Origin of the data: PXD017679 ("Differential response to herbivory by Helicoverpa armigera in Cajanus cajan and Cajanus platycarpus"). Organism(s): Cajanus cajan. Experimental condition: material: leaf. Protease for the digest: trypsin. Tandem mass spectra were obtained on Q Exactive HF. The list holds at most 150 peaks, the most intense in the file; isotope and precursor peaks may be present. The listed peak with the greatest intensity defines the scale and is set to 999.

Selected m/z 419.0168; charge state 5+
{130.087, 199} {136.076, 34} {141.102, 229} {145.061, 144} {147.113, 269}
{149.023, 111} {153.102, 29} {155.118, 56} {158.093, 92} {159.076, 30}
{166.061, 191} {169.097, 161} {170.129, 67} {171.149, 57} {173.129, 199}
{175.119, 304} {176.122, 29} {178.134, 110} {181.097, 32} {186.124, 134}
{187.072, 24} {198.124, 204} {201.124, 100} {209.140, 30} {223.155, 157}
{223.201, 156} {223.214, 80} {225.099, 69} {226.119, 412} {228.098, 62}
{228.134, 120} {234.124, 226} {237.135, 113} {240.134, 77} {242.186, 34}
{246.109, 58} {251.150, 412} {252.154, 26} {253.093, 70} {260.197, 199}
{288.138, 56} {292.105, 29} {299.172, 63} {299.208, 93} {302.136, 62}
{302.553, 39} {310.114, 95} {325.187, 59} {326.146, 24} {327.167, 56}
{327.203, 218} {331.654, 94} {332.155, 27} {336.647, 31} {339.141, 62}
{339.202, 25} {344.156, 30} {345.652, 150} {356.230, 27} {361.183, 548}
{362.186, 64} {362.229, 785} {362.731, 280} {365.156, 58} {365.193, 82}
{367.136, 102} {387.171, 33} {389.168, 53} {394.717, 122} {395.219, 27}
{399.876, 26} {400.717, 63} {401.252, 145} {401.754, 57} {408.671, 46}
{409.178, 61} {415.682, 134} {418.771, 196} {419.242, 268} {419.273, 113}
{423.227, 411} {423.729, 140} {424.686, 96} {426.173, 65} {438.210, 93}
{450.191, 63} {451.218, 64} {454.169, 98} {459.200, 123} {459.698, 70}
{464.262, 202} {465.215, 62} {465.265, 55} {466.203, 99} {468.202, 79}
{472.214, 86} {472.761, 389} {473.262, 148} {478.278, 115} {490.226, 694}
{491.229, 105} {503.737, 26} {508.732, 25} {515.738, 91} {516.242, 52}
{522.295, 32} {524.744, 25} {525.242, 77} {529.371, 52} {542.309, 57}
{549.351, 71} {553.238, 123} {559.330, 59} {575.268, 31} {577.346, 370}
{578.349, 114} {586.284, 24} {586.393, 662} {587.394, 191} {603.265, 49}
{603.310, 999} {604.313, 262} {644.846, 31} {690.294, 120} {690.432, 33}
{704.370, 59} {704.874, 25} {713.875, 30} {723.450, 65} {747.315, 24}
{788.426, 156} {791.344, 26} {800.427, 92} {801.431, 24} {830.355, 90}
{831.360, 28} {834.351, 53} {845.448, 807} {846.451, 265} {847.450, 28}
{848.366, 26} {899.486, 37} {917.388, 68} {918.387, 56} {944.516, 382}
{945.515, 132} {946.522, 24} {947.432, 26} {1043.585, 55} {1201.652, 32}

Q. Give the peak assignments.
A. 175.119: y1 +R, 361.183: y3 +GE, 181.097: y3^2+, 490.226: y4 +E, 603.310: y5 +L, 788.426: y6 +K[Carbamidomethyl], 394.717: y6^2+, 845.448: y7 +G, 423.227: y7^2+, 944.516: y8 +V, 472.761: y8^2+, 1043.585: y9 +V, 522.295: y9^2+, 1201.652: y11 +GT, 644.846: y12^2+ +S, 201.124: b2 +LS, 947.432: b10, 524.744: b11^2+ +T, 158.093: y1-NH3, 344.156: y3-NH3, 472.214: y4-H2O, 586.284: y5-NH3, 704.370: y13-H2O^2+, 240.134: b3-H2O, 465.215: b10-H2O^2+, 515.738: b11-H2O^2+, 173.129: a2, 228.098: SGT-H2O internal, 246.109: SGT internal, 310.114: GDH internal, 356.230: GK[Carbamidomethyl]L internal, 367.136: GGDH internal, 176.122: y1 13C, 362.186: y3 13C, 395.219: y6^2+ 13C, 423.729: y7^2+ 13C, 473.262: y8^2+ 13C, 491.229: y4 13C, 516.242: b11-H2O^2+ 13C, 604.313: y5 13C, 704.874: y13-H2O^2+ 13C, 846.451: y7 13C, 847.450: y7 13C2, 945.515: y8 13C, 946.522: y8 13C2

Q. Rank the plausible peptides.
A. LSGGDHVHSGTVVGK[Carbamidomethyl]LEGER
Reliability: 90%

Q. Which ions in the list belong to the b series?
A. b2, b10 and b11.

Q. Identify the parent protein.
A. Ribulose bisphosphate carboxylase large chain (rbcL, O63094), residues 320 to 339; the same sequence is also encoded elsewhere (other genes: 1).

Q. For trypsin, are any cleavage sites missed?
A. No, none.